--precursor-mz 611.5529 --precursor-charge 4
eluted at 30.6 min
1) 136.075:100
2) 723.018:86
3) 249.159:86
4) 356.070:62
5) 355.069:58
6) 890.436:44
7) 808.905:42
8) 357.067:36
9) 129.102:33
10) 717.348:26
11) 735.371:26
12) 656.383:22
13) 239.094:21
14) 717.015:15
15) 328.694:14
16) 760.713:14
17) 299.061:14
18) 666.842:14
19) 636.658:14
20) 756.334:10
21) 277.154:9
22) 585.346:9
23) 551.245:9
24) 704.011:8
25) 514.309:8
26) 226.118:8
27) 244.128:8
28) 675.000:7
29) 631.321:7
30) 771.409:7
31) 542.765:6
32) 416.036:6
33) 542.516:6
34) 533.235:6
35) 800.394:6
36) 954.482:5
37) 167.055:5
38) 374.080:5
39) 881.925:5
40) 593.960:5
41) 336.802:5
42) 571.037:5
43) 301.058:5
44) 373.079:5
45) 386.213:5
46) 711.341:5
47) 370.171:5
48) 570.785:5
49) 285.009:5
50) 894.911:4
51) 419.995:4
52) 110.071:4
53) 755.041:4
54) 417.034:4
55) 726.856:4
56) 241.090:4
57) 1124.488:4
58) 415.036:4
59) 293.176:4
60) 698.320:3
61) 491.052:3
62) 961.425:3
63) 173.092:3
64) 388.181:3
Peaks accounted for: 110.071 (imm H); 136.075 (imm Y); 173.092 (y2); 244.128 (internal-DK); 249.159 (a2); 277.154 (b2); 293.176 (y6 2+); 328.694 (y7 2+); 386.213 (y4); 388.181 (internal-GSDK); 514.309 (y5); 542.516 (y20 4+); 542.765 (y20 4+ iso1); 570.785 (y21 4+); 571.037 (y21 4+ iso1); 585.346 (y6); 593.960 (y16 3+); 631.321 (y12 2+); 636.658 (y17 3+); 656.383 (y7); 666.842 (y13 2+); 675.000 (y18 3+); 704.011 (y19 3+); 723.018 (y20 3+); 726.856 (y14-NH3 2+); 735.371 (y14 2+); 760.713 (y21 3+); 771.409 (y8); 800.394 (y15-NH3 2+); 808.905 (y15 2+); 881.925 (y16-NH3 2+); 890.436 (y16 2+); 954.482 (y17 2+)
Peptide call: YIGSDKYFHARGNYDAAKRGPG (high, 99%)
Mods: none | Monoisotopic mass: 2442.1829 Da | Error: -0.2 ppm | Bond coverage: 16 of 21 | Stretches of unproven order: R11-Y14, R19-G20, P21-G22

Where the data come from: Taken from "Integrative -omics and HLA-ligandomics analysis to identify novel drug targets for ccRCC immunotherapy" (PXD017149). The origin of the sample is Homo sapiens. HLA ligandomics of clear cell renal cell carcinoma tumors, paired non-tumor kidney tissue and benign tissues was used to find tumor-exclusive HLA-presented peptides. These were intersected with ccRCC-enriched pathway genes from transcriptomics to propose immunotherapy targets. Recorded for this sample: material: tumor tissue; clinical group: clear cell renal cell carcinoma; extract: HLA class II peptides (Tü39 and L243 immunoprecipitation). Which protease was used? None; the peptides were measured undigested. Fragment spectra were generated by HCD and measured on LTQ Orbitrap.